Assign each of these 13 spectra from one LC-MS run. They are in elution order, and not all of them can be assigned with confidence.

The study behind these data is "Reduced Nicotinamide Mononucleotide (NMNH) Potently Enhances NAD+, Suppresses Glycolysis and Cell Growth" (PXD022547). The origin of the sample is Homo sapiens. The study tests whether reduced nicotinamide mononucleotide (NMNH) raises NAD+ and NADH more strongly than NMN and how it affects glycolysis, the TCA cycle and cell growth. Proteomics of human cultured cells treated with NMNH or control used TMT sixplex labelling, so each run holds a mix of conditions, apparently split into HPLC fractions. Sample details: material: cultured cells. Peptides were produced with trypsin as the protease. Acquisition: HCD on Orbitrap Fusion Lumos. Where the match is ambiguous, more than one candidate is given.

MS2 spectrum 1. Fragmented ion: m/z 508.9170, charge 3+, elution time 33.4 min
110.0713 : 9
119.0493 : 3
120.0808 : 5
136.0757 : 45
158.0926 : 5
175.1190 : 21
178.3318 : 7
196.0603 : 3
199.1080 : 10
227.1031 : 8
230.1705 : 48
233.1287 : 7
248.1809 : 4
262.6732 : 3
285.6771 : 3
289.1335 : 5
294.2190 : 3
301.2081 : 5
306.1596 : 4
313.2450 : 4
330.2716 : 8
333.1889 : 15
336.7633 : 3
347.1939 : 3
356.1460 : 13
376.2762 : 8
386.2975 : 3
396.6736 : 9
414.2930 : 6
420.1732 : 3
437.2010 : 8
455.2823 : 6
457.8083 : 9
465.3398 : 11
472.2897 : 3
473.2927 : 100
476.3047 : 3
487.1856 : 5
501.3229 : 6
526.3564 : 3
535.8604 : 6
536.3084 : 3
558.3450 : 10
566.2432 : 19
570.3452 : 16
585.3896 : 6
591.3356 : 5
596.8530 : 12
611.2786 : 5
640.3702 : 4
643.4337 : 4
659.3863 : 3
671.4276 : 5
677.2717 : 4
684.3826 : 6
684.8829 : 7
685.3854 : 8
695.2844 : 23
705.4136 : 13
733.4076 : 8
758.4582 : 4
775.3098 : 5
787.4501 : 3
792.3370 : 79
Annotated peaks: 175.1190 y1 +R, 306.1596 y2 +M, 437.2010 y3 +M, 566.2432 y4 +E, 695.2844 y5 +E, 792.3370 y6 +P, 396.6736 y6++, 473.2927 b2 +K(tmt)D, 570.3452 b3 +P, 285.6771 b3++, 733.4076 b4 +Y, 158.0926 y1-NH3, 289.1335 y2-NH3, 420.1732 y3-NH3, 677.2717 y5-H2O, 775.3098 y6-NH3, 455.2823 b2-H2O, 330.2716 a1, 705.4136 a4, 199.1080 int. PE-CO, 227.1031 int. PE, 356.1460 int. PEE, 487.1856 int. PEEM, 136.0757 imm Y, 230.1705 whole tag
Best match: K(tmt)DPYPEEMMR
Estimated confidence: 0.95
Also possible: none found
PTMs: a TMT 6/10/11-plex tag on K1
Bonds covered: 8 of 9
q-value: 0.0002
Taxon: Homo sapiens
Measured neutral mass: 1523.729 Da

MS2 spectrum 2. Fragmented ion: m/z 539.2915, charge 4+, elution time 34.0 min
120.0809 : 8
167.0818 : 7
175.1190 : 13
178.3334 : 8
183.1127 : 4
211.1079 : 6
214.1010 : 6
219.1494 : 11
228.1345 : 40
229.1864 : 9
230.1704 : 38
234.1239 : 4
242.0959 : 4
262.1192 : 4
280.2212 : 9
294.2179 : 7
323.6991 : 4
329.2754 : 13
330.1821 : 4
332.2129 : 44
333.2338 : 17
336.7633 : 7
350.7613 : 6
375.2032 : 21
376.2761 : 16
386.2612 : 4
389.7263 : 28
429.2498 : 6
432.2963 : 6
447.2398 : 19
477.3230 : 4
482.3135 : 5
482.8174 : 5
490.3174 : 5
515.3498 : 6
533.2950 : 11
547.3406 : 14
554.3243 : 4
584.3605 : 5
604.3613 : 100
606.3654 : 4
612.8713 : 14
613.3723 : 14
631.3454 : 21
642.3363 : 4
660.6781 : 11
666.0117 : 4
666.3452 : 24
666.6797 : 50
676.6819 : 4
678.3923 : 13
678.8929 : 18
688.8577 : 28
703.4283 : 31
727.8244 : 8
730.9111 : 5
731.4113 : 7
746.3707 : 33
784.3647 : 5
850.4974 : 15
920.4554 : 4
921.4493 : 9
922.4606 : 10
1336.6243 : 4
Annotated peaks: 175.1190 y1 +R, 332.2129 y3++ +MK(tmt), 389.7263 y4++ +D, 447.2398 y5++ +D, 727.8244 y10++, 784.3647 y11++ +I, 294.2179 b1++ +(tmt)-K(tmt), 350.7613 b2++ +I, 432.2963 b3++ +Y, 554.3243 b5++ +ED, 631.3454 b7++ +GD(-h2o), 688.8577 b8++ +D, 746.3707 b9++ +D, 660.6781 b11+++ +MK(tmt), 515.3498 y2-NH3, 323.6991 y3-NH3++, 230.1704 whole tag
Best match: (tmt)-K(tmt)IYEDGD(-h2o)DDMK(tmt)R
Estimated confidence: 0.80
Also possible: (tmt)-K(tmt)IYED(-h2o)GDDDMK(tmt)R, 0.10
Too few site-determining ions to place the modification firmly.
Taxon: Homo sapiens
Measured neutral mass: 2153.137 Da

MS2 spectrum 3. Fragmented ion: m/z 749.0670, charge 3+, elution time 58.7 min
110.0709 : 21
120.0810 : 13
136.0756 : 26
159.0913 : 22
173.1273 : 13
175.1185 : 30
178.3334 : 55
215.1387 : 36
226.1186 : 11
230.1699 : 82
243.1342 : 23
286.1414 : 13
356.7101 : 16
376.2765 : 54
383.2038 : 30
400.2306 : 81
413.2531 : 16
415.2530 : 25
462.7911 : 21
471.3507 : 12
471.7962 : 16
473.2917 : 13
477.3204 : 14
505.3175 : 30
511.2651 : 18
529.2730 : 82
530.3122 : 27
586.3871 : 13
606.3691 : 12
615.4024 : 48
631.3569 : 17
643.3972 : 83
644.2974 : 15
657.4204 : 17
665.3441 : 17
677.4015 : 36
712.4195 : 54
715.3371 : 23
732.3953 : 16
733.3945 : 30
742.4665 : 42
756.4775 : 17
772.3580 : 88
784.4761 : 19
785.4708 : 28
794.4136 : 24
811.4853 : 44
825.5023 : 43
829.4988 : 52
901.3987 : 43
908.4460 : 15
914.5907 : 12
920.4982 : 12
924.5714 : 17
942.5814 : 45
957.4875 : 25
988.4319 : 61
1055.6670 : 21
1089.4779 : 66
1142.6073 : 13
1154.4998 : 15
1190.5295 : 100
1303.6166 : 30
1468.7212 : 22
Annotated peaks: 175.1185 y1 +R, 400.2306 y3 +PQ, 529.2730 y4 +E, 644.2974 y5 +D, 715.3371 y6 +A, 772.3580 y7 +G, 901.3987 y8 +E, 988.4319 y9 +S, 1089.4779 y10 +T, 1190.5295 y11 +T, 1303.6166 y12 +L, 473.2917 b2 +K(tmt)D, 530.3122 b3 +G, 643.3972 b4 +L, 742.4665 b5 +V, 829.4988 b6 +S, 415.2530 b6++, 942.5814 b7 +L, 471.7962 b7++, 1055.6670 b8 +L, 383.2038 y3-NH3, 511.2651 y4-H2O, 811.4853 b6-H2O, 924.5714 b7-H2O, 462.7911 b7-H2O++, 615.4024 a4, 914.5907 a7, 215.1387 int. LT, 226.1186 int. PQ, 286.1414 int. DGL, 230.1699 whole tag
Best match: K(tmt)DGLVSLLTTSEGADEPQR
Estimated confidence: 0.99
Also possible: none found
PTMs: a TMT 6/10/11-plex tag on K1
Bonds covered: 16 of 18
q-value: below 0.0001
Taxon: Homo sapiens
Measured neutral mass: 2244.179 Da

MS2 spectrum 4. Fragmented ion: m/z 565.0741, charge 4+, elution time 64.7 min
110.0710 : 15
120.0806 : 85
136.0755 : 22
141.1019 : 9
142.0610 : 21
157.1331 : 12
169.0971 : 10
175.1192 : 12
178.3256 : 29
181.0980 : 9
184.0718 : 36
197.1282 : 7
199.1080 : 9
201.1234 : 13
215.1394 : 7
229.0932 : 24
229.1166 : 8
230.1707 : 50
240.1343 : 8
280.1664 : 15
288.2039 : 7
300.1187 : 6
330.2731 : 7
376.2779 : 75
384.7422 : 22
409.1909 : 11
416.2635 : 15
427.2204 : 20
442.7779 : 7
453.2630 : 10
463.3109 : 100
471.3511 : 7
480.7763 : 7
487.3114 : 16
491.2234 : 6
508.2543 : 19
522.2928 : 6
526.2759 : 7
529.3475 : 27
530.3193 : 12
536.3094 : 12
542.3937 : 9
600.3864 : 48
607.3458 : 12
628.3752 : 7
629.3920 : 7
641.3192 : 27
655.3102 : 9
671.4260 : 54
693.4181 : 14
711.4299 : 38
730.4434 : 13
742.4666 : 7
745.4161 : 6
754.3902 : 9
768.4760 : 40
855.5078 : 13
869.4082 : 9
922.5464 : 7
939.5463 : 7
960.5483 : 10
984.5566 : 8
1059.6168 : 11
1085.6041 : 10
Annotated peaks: 175.1192 y1 +R, 288.2039 y2 +L, 416.2635 y3 +Q, 529.3475 y4 +L, 600.3864 y5 +A, 768.4760 y7 +PA, 384.7422 y7++, 855.5078 y8 +S, 984.5566 y9 +E, 1085.6041 y10 +T, 542.3937 b3 +ALK(tmt), 671.4260 b4 +E, 742.4666 b5 +A, 960.5483 b7 +SM, 480.7763 b7++, 1059.6168 b8 +V, 530.3193 b8++, 745.4161 b12++, 628.3752 b10-H2O++, 157.1331 a2, 240.1343 int. PAA, 230.1707 whole tag
Best match: ALK(tmt)EASMVITESPAALQLR
Estimated confidence: 0.99
Also possible: none found
PTMs: a TMT 6/10/11-plex tag on K3
Bonds covered: 14 of 18
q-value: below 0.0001
Taxon: Homo sapiens
Measured neutral mass: 2256.267 Da

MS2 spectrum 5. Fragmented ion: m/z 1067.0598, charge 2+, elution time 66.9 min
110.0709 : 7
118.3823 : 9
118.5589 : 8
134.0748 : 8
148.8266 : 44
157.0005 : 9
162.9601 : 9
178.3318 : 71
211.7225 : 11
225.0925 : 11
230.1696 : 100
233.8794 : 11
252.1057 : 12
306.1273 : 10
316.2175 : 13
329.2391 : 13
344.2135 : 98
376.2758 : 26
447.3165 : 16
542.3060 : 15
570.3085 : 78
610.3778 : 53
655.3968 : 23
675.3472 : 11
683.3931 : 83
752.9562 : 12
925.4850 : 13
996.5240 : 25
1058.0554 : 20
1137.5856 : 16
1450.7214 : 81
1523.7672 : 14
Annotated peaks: 376.2758 y1 +K(tmt), 447.3165 y2 +A, 610.3778 y3 +Y, 925.4850 y6 +AED, 996.5240 y7 +A, 1450.7214 y11, 344.2135 b1 +(tmt)-N, 570.3085 b3 +PE, 683.3931 b4 +L, 316.2175 a1, 655.3968 a4, 1058.0554 prec-H2O++, 230.1696 whole tag
Best match: (tmt)-NPELPVEEAAEDYAK(tmt)
Estimated confidence: 0.99
Also possible: none found
PTMs: a TMT 6/10/11-plex tag on the N-terminus and a TMT 6/10/11-plex tag on K15
Bonds covered: 8 of 14
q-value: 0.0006
Taxon: Homo sapiens
Measured neutral mass: 2132.105 Da

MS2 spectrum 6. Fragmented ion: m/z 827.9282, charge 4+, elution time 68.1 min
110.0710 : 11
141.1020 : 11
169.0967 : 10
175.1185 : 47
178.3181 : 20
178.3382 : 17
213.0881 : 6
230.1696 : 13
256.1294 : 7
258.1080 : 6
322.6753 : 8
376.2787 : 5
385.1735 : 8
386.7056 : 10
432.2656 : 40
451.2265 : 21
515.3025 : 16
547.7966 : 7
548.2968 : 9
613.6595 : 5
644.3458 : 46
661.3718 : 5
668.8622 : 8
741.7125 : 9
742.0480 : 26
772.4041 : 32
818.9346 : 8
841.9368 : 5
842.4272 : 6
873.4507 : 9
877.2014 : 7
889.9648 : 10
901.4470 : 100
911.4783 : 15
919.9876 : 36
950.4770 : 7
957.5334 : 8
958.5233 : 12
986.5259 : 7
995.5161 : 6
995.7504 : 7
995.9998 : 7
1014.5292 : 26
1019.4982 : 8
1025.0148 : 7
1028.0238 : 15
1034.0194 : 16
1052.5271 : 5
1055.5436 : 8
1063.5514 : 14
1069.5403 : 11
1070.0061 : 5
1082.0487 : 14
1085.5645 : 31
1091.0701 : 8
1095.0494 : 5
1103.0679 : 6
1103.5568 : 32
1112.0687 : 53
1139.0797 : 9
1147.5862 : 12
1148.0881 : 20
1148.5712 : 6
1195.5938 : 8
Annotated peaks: 175.1185 y1 +R, 919.9876 y14++, 613.6595 y14+++, 1028.0238 y16++ +SE, 1063.5514 y17++ +A, 1112.0687 y18++ +P, 741.7125 y18+++, 1147.5862 y19++ +A, 432.2656 b2 +(tmt)-TT, 644.3458 b4 +PD, 772.4041 b5 +Q, 901.4470 b6 +E, 1014.5292 b7 +L, 1085.5645 b8 +A, 911.4783 y14-NH3++, 1103.0679 y18-H2O++, 1103.5568 y18-NH3++, 1139.0797 y19-NH3++, 873.4507 a6, 141.1020 int. AP-CO, 169.0967 int. AP, 213.0881 int. PD, 256.1294 int. PAS, 258.1080 int. QE, 385.1735 int. PASE, 230.1696 whole tag, 742.0480 y18+++ isotope, 1148.0881 y19++ isotope
Best match: (tmt)-TTPDQELAPASEPVWERPWSVEEIRR as its M+1 isotope
Estimated confidence: 0.90
Also possible: none found
PTMs: a TMT 6/10/11-plex tag on the N-terminus
Bonds covered: 10 of 25
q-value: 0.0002
Taxon: Homo sapiens
Measured neutral mass: 3307.684 Da (M+1 peak)

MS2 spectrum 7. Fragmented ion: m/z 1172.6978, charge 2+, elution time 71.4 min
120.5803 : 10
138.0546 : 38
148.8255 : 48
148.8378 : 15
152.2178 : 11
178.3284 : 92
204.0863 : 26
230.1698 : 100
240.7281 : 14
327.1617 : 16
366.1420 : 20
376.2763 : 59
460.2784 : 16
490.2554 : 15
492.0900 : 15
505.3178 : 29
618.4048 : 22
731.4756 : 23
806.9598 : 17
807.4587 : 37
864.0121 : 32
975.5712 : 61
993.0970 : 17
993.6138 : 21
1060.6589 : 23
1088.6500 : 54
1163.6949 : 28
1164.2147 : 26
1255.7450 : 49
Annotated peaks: 376.2763 y1 +K(tmt), 505.3178 y2 +E, 618.4048 y3 +I, 1255.7450 y9, 993.0970 y13++, 490.2554 b2 +(tmt)-EM, 975.5712 b4 +QK(tmt), 1088.6500 b5 +L, 806.9598 b10++, 1060.6589 a5, 1163.6949 prec-NH3++, 230.1698 whole tag, 807.4587 b10++ isotope
Best match: (tmt)-EMQK(tmt)LPEAVQLIEK(tmt) as its M+1 isotope
Estimated confidence: 0.99
Also possible: none found
PTMs: a TMT 6/10/11-plex tag on the N-terminus, a TMT 6/10/11-plex tag on K4 and a TMT 6/10/11-plex tag on K14
Bonds covered: 8 of 13
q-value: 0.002
Taxon: Homo sapiens
Measured neutral mass: 2343.381 Da (M+1 peak)

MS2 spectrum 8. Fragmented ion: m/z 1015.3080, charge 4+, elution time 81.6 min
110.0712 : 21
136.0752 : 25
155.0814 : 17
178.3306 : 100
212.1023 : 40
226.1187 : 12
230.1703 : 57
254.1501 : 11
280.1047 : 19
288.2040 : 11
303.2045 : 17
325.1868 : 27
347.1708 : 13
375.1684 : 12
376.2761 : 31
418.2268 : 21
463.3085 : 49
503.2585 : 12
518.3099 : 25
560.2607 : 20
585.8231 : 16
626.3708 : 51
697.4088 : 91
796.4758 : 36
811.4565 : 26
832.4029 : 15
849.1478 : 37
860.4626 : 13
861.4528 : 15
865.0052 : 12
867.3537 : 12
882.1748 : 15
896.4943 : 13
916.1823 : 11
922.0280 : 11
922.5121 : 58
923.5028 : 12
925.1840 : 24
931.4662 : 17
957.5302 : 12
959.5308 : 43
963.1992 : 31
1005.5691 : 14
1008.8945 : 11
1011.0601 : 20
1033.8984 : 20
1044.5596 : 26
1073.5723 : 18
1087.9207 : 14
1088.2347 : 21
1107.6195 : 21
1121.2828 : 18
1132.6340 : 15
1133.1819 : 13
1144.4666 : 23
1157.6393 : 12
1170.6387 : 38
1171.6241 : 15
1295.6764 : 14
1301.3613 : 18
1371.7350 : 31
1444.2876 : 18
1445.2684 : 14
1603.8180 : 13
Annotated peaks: 376.2761 y1 +K(tmt), 463.3085 y2 +S, 626.3708 y3 +Y, 697.4088 y4 +A, 796.4758 y5 +V, 959.5308 y6 +Y, 1073.5723 y8 +GG, 1170.6387 y9 +P, 585.8231 y9++, 1107.6195 y18++, 503.2585 b3 +(tmt)-DSA, 832.4029 b6 +QNS, 931.4662 b7 +V, 1044.5596 b8 +I, 1157.6393 b9 +I, 1371.7350 b11 +VD, 865.0052 b12++ +K(tmt), 922.5121 b13++ +N(deam), 811.4565 b18+++, 849.1478 b19+++ +L, 882.1748 b20+++ +V, 925.1840 b21+++ +E, 1444.2876 b22++ +N, 963.1992 b22+++, 1087.9207 b26+++, 155.0814 int. PG, 212.1023 int. NP, 375.1684 int. PGGY, 136.0752 imm Y, 230.1703 whole tag
Best match: (tmt)-DSAQNSVIIVDK(tmt)N(deam)GRLVYLVENPGGYVAYSK(tmt) as its M+1 isotope
Estimated confidence: 0.85
Also possible: none found
PTMs: a TMT 6/10/11-plex tag on the N-terminus, a TMT 6/10/11-plex tag on K12, deamidation on N13 and a TMT 6/10/11-plex tag on K31
Bonds covered: 20 of 30
Taxon: Homo sapiens
Measured neutral mass: 4057.203 Da (M+1 peak)

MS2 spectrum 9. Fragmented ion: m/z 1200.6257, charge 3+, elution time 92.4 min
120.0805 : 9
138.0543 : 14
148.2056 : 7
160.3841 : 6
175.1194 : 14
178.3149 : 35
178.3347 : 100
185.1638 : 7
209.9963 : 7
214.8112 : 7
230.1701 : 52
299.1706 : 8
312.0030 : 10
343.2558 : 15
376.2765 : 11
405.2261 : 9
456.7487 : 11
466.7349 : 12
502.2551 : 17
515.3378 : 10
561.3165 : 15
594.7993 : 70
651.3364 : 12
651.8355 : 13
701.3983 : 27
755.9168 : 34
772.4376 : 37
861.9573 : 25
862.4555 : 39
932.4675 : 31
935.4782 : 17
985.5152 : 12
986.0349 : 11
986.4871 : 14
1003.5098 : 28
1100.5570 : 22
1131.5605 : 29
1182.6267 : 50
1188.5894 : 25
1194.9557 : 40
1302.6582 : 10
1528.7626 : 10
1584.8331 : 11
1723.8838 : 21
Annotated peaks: 175.1194 y1 +R, 561.3165 y4 +VWT, 755.9168 y10++, 861.9573 y12++ +PD, 935.4782 y13++ +F, 343.2558 b1 +(tmt)-L, 515.3378 b3 +TA, 701.3983 b5 +GE, 772.4376 b6 +A, 932.4675 b7 +C(cam), 1003.5098 b8 +A, 1131.5605 b9 +Q, 1188.5894 b10 +G, 985.5152 b8-H2O, 299.1706 int. QGL, 120.0805 imm F, 230.1701 whole tag, 862.4555 y12++ isotope
Best match: (tmt)-LTAGEAC(cam)AQGLVTEVFPDSTFQK(tmt)EVWTR as its M+1 isotope
Estimated confidence: 0.90
Also possible: none found
PTMs: a TMT 6/10/11-plex tag on the N-terminus, carbamidomethylation on C7 and a TMT 6/10/11-plex tag on K23
Bonds covered: 13 of 27
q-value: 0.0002
Taxon: Homo sapiens
Measured neutral mass: 3598.855 Da (M+1 peak)

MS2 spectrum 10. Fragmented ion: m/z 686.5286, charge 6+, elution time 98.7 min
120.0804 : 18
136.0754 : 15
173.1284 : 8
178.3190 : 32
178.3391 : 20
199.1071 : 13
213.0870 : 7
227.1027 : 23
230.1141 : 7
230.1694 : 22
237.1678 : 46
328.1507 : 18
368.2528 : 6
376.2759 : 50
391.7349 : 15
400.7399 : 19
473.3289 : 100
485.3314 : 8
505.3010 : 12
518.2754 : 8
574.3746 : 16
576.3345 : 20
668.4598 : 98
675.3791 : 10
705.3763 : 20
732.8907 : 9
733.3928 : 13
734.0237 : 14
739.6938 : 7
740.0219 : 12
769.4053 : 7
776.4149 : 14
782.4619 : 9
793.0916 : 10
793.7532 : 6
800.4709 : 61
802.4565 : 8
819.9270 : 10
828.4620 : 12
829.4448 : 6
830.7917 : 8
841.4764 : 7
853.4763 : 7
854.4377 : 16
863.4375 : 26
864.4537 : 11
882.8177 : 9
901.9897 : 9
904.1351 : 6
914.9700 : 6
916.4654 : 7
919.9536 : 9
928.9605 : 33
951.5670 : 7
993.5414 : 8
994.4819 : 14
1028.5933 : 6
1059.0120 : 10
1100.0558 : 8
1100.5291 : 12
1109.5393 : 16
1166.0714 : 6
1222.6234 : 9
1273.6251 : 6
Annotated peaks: 376.2759 y1 +K(tmt), 473.3289 y2 +P, 237.1678 y2++, 574.3746 y3 +T, 800.4709 y5 +PE, 400.7399 y5++, 1028.5933 y7 +EV, 505.3010 b2 +(tmt)-FQ, 576.3345 b3 +A, 705.3763 b4 +E, 776.4149 b5 +A, 863.4375 b6 +S, 675.3791 b8++ +EK(tmt), 732.8907 b9++ +D, 819.9270 b11++ +SS, 928.9605 b13++ +SM, 994.4819 b14++ +M, 782.4619 y5-H2O, 391.7349 y5-H2O++, 854.4377 b12-H2O++, 919.9536 b13-H2O++, 1100.5291 b16-NH3++, 199.1071 int. TP, 227.1027 int. PE, 230.1141 int. QT, 328.1507 int. PET, 120.0804 imm F, 230.1694 whole tag, 733.3928 b9++ isotope
Best match: (tmt)-FQAEASEK(tmt)DSSSMMQTLLTVTQNVEVPETPK(tmt) as its M+1 isotope
Estimated confidence: 0.95
Also possible: none found
PTMs: a TMT 6/10/11-plex tag on the N-terminus, a TMT 6/10/11-plex tag on K8 and a TMT 6/10/11-plex tag on K31
Bonds covered: 15 of 30
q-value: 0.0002
Taxon: Homo sapiens
Measured neutral mass: 4113.128 Da (M+1 peak)

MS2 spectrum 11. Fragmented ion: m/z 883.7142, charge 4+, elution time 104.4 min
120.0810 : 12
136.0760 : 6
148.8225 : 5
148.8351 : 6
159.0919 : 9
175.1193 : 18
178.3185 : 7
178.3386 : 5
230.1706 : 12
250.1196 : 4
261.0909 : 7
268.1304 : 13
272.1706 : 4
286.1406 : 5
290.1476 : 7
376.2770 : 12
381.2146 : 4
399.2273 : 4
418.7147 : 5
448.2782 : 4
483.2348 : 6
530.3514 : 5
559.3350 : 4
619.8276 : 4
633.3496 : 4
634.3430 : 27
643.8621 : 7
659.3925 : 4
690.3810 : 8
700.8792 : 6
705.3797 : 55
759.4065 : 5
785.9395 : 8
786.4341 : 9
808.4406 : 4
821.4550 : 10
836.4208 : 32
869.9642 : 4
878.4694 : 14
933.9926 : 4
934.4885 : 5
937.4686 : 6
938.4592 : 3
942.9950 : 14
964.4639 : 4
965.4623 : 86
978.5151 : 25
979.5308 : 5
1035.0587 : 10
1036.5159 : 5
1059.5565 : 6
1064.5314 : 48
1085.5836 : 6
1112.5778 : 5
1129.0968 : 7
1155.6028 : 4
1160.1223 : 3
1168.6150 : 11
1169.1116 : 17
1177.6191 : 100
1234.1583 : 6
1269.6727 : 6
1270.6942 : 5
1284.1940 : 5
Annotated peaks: 175.1193 y1 +R, 290.1476 y2 +N(deam), 559.3350 y4 +LR, 643.8621 y11++, 700.8792 y12++ +N, 785.9395 y14++ +GL, 821.4550 y15++ +A, 878.4694 y16++ +N, 942.9950 y17++ +E, 978.5151 y18++ +A, 1035.0587 y19++ +L, 690.3810 y19+++, 1085.5836 y20++ +T, 1129.0968 y21++ +S, 1234.1583 y23++ +IP, 448.2782 b2 +(tmt)-AF, 634.3430 b4 +AD, 705.3797 b5 +A, 836.4208 b6 +M, 965.4623 b7 +E, 1064.5314 b8 +V, 1177.6191 b9 +I, 1059.5565 y9-NH3, 1269.6727 y11-NH3, 869.9642 y16-NH3++, 933.9926 y17-H2O++, 934.4885 y17-NH3++, 1168.6150 y22-H2O++, 1169.1116 y22-NH3++, 937.4686 a7, 261.0909 int. ME, 268.1304 int. PST-H2O, 286.1406 int. PST, 399.2273 int. IPST, 120.0810 imm F, 230.1706 whole tag, 786.4341 y14++ isotope
Best match: (tmt)-AFADAMEVIPSTLAENAGLNPISTVTELRN(deam)R as its M+1 isotope
Estimated confidence: 0.90
Also possible: none found
PTMs: a TMT 6/10/11-plex tag on the N-terminus and deamidation on N30
Bonds covered: 20 of 30
Taxon: Homo sapiens
Measured neutral mass: 3530.828 Da (M+1 peak)

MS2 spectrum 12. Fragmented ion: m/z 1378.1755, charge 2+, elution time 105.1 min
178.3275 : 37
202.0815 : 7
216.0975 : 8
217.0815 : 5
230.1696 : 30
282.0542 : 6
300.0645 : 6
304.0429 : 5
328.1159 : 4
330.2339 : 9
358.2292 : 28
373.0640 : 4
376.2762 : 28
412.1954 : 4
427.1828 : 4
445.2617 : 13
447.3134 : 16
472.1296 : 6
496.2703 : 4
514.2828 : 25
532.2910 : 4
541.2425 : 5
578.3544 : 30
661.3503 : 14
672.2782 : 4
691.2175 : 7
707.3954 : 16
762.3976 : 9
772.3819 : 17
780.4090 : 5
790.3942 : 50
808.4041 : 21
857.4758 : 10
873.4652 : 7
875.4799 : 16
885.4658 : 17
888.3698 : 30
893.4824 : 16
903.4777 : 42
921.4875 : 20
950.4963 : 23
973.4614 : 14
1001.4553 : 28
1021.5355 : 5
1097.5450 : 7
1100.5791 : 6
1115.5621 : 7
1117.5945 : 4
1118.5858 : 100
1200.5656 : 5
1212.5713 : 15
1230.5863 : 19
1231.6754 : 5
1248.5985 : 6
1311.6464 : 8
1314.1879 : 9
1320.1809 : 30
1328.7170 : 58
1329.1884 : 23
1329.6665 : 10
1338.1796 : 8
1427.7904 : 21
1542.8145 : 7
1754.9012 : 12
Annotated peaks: 376.2762 y1 +K(tmt), 447.3134 y2 +A, 578.3544 y3 +M, 707.3954 y4 +E, 893.4824 y5 +W, 950.4963 y6 +G, 1021.5355 y7 +A, 1118.5858 y8 +P, 1231.6754 y9 +L, 1328.7170 y10 +P, 1427.7904 y11 +V, 1542.8145 y12 +D, 1754.9012 y14 +PD, 358.2292 b1 +(tmt)-Q, 445.2617 b2 +S, 888.3698 b5 +S(ph)FE, 1001.4553 b6 +I, 1100.5791 y8-H2O, 514.2828 b3-H3PO4, 661.3503 b4-H3PO4, 790.3942 b5-H3PO4, 903.4777 b6-H3PO4, 1115.5621 b8-H3PO4, 1230.5863 b9-H3PO4, 1329.6665 b10-H3PO4, 330.2339 a1, 973.4614 a6, 1329.1884 prec-H3PO4++, 328.1159 int. PDD, 412.1954 int. PAGW, 427.1828 int. PDDV, 541.2425 int. PAGWE, 672.2782 int. PAGWEM, 230.1696 whole tag
Best match: (tmt)-QSS(ph)FEIPDDVPLPAGWEMAK(tmt)
Estimated confidence: 0.90
Also possible: none found
PTMs: a TMT 6/10/11-plex tag on the N-terminus, phosphorylation on S3 and a TMT 6/10/11-plex tag on K20
Bonds covered: 16 of 19
Taxon: Homo sapiens
Measured neutral mass: 2754.336 Da

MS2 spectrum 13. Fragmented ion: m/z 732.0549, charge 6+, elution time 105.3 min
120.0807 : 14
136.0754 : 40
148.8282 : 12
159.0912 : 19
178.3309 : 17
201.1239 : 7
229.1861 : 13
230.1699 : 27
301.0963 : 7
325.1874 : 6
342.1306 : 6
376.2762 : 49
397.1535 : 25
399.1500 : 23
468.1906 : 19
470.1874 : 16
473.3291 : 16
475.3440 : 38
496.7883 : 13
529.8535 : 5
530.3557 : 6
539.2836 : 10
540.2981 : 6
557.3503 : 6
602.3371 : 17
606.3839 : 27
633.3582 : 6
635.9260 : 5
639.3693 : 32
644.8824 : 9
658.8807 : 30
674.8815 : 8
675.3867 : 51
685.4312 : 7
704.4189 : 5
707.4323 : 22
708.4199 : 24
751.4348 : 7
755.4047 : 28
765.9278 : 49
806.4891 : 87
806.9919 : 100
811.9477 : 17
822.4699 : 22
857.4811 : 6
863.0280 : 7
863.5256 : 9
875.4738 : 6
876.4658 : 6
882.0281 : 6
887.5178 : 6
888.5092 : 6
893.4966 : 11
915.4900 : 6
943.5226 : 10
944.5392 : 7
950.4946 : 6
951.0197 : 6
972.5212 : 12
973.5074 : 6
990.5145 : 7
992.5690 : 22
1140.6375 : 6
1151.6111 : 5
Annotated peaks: 376.2762 y1 +K(tmt), 475.3440 y2 +V, 606.3839 y3 +M, 707.4323 y4 +T, 557.3503 b3 +(tmt)-IVN(deam), 751.4348 b5 +GH, 992.5690 b7 +LQ, 496.7883 b7++, 602.3371 b9++ +PN, 658.8807 b10++ +L, 708.4199 b11++ +V, 765.9278 b12++ +D, 822.4699 b13++ +L, 972.5212 b16-H2O++, 325.1874 int. PNL, 539.2836 int. PNLVD, 159.0912 imm W, 230.1699 whole tag
Best match: (tmt)-IVN(deam)GHLQPNLVDLC(cam)ASVAELDDK(tmt)SISDMWTMVK(tmt)
Estimated confidence: 0.85
Also possible: none found
PTMs: a TMT 6/10/11-plex tag on the N-terminus, deamidation on N3, carbamidomethylation on C14, a TMT 6/10/11-plex tag on K23 and a TMT 6/10/11-plex tag on K33
Bonds covered: 12 of 32
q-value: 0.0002
Taxon: Homo sapiens
Measured neutral mass: 4386.286 Da